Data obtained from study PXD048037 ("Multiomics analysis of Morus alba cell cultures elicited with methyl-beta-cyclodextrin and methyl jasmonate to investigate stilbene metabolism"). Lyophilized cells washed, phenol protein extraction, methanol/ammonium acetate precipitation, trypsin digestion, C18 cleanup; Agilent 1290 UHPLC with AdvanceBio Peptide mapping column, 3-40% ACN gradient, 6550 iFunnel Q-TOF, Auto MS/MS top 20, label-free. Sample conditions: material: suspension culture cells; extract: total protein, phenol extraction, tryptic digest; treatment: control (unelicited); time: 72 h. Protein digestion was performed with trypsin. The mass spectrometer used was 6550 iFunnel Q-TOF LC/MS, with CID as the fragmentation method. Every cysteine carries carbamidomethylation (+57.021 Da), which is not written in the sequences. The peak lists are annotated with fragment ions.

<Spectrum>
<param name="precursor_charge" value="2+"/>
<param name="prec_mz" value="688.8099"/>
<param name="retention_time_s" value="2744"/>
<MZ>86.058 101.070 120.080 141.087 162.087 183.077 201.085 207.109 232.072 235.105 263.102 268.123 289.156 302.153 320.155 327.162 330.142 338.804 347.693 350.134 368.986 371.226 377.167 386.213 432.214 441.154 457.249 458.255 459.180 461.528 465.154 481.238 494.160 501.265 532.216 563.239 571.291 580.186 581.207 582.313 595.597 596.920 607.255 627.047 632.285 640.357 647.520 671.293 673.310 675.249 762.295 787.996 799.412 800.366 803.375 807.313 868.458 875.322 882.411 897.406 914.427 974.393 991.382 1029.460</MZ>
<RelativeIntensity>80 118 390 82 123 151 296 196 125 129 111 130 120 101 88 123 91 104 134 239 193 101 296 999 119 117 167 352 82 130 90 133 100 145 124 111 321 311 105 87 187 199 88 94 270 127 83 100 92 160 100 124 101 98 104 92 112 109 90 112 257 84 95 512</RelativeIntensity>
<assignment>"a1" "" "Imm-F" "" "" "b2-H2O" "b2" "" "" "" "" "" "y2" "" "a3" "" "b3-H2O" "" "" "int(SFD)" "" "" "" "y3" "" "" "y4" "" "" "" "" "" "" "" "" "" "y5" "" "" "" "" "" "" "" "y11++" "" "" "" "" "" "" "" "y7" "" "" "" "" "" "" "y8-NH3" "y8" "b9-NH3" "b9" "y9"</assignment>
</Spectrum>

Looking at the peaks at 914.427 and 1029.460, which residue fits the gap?
The two peaks differ by 115.033; this matches aspartate (D), residue mass 115.027.

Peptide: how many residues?
It contains 12 residues.

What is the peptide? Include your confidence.
(+42.01)-ASFDDDLNAPNR
Confidence: very strong, 99%

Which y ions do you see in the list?
y2, y3, y4, y5, y7, y8, y9 and y11.